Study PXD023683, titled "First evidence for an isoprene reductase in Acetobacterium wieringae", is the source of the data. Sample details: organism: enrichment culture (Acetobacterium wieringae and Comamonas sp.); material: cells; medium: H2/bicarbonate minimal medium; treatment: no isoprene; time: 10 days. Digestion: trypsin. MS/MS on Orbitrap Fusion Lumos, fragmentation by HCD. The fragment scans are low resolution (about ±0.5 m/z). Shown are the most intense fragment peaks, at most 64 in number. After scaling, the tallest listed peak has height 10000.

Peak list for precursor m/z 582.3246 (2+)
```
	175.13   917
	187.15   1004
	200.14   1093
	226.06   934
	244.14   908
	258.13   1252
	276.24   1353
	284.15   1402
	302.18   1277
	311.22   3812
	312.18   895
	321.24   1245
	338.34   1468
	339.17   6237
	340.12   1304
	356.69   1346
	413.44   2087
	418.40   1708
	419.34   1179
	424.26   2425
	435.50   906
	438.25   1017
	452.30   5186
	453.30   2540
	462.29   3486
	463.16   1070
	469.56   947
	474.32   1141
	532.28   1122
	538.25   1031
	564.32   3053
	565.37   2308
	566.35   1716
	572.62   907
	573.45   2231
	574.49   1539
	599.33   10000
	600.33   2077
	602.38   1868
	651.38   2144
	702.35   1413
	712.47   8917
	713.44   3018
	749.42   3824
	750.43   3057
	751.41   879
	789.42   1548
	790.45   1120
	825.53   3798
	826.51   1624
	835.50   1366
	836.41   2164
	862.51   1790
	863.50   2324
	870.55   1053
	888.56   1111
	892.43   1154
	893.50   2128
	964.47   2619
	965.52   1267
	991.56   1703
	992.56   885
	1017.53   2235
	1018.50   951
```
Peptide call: (pyro)-QNIIIHSVEK [near certain]
Modifications: cyclisation to pyroglutamate on the N-terminus; Error: +0.0 ppm; Explained intensity: 53%; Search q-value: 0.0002; Precursor neutral mass: 1162.635 Da
Assigned peaks:
```
	175.13   917 = unknown
	187.15   1004 = unknown
	200.14   1093 = unknown
	226.06   934 = b(2)
	244.14   908 = unknown
	258.13   1252 = y(2)-H2O
	276.24   1353 = y(2)
	284.15   1402 = unknown
	302.18   1277 = unknown
	311.22   3812 = a(3)
	312.18   895 = unknown
	321.24   1245 = b(3)-H2O
	338.34   1468 = unknown
	339.17   6237 = b(3)
	340.12   1304 = unknown
	356.69   1346 = y(6)++
	413.44   2087 = y(7)++
	418.40   1708 = unknown
	419.34   1179 = unknown
	424.26   2425 = a(4)
	435.50   906 = unknown
	438.25   1017 = unknown
	452.30   5186 = b(4)
	453.30   2540 = unknown
	462.29   3486 = y(4)
	463.16   1070 = y(4) isotope
	469.56   947 = unknown
	474.32   1141 = unknown
	532.28   1122 = unknown
	538.25   1031 = unknown
	564.32   3053 = unknown
	565.37   2308 = unknown
	566.35   1716 = unknown
	572.62   907 = unknown
	573.45   2231 = prec-H2O++
	574.49   1539 = unknown
	599.33   10000 = y(5)
	600.33   2077 = y(5) isotope
	602.38   1868 = unknown
	651.38   2144 = unknown
	702.35   1413 = b(6)
	712.47   8917 = y(6)
	713.44   3018 = y(6) isotope
	749.42   3824 = unknown
	750.43   3057 = unknown
	751.41   879 = unknown
	789.42   1548 = b(7)
	790.45   1120 = unknown
	825.53   3798 = y(7)
	826.51   1624 = y(7) isotope
	835.50   1366 = unknown
	836.41   2164 = unknown
	862.51   1790 = unknown
	863.50   2324 = unknown
	870.55   1053 = b(8)-H2O
	888.56   1111 = b(8)
	892.43   1154 = unknown
	893.50   2128 = unknown
	964.47   2619 = unknown
	965.52   1267 = unknown
	991.56   1703 = unknown
	992.56   885 = unknown
	1017.53   2235 = b(9)
	1018.50   951 = b(9) isotope
```